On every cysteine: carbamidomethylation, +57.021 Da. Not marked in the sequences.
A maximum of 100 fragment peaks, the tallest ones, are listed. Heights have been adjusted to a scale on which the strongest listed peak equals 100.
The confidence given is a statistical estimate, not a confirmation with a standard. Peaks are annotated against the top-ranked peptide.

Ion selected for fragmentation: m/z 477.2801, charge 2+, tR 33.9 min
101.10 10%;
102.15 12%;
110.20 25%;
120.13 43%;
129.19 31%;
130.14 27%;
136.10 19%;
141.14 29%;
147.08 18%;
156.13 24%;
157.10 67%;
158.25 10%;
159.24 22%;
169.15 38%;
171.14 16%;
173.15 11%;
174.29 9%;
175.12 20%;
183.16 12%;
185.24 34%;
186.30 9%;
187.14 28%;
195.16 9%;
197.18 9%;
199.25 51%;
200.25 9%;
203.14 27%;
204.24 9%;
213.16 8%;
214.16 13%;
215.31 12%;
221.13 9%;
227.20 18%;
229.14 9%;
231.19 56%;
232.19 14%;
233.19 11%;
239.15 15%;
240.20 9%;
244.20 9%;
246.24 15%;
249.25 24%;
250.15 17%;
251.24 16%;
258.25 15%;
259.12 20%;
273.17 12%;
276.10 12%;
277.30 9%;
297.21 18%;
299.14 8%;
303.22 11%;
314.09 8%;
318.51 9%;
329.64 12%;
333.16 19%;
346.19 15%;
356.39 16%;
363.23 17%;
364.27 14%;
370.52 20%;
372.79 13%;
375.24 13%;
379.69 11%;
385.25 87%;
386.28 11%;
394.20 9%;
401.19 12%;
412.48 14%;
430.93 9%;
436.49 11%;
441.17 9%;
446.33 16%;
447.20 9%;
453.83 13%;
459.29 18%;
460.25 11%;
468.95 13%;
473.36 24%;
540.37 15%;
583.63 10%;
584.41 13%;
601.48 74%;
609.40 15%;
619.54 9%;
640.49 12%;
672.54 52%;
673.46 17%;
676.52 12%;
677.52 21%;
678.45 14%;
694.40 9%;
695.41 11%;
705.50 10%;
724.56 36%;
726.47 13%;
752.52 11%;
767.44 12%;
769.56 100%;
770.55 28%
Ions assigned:
ion	m/z
y1	175.12
y2	246.24
y4	473.36
y5	601.48
y6	672.54
y7	769.56
y7++	385.25
b2	185.24
a2 or y1-H2O	157.10
y6 iso1	673.46
y7 iso1	770.55
Putative IDs:
1. AIPAQNLAR [firm]
Modified residues: none
Calculated mass: 952.5454 Da
Mass error: +0.2 ppm
Intensity explained: 27%
Cleavages seen: 6 of 8
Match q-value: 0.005
Source protein: Outer membrane lipoprotein-sorting protein (DR_1370, Q9RUL4)
Stretches of unproven order: A1-I2, N6-L7

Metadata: The proteins had been digested by trypsin. Fragmentation = HCD. Fragment masses are of low resolution, good to about 0.5 m/z.